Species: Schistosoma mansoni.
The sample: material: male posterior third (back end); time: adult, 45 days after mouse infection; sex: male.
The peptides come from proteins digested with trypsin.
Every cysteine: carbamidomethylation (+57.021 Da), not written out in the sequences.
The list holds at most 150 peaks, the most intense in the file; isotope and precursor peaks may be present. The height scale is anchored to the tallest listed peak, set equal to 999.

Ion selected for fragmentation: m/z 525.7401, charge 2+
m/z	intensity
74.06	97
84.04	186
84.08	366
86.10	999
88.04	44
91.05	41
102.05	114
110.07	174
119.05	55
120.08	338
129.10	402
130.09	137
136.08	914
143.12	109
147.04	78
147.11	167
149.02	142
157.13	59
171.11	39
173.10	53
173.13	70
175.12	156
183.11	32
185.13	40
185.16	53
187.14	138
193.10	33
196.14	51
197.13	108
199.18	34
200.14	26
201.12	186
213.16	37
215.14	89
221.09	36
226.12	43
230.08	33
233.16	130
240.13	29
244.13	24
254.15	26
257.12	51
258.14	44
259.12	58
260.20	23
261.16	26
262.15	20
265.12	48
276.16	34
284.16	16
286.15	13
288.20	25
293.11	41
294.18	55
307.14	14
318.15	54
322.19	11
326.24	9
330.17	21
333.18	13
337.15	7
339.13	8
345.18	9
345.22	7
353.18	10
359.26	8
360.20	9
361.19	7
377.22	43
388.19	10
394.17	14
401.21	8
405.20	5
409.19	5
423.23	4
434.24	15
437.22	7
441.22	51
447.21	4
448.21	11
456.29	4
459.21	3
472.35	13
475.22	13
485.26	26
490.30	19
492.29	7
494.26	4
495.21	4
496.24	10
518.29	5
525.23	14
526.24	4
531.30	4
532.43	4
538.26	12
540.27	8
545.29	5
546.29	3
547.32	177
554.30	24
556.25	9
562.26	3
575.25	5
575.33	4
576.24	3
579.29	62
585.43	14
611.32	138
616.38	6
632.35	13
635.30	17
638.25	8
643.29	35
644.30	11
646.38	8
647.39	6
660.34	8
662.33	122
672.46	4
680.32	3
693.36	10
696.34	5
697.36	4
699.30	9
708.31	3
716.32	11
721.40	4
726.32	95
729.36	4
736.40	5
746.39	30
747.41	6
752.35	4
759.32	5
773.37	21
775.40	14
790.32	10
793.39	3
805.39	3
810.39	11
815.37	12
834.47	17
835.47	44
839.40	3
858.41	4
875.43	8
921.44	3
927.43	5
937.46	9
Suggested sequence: FIM(ox)SFM(ox)SR (prob. 95%)
Modified residues: oxidation on M3 and oxidation on M6 | Theoretical neutral mass: 1049.4674 Da | Precursor mass error: -1.7 ppm | Matched intensity: 24% | Cleavages seen: 6 of 7 | Species: Schistosoma mansoni | Order not shown by the fragments: F1-I2
Matched peaks: 86.10 L/I immonium; 120.08 F immonium; 175.12 y1; 233.16 a2; 261.16 b2; 262.15 y2; 409.19 y3; 556.25 y4; 579.29 y5-CH4SO; 643.29 y5; 644.30 y5 isotope; 726.32 y6-CH4SO; 790.32 y6; 839.40 y7-CH4SO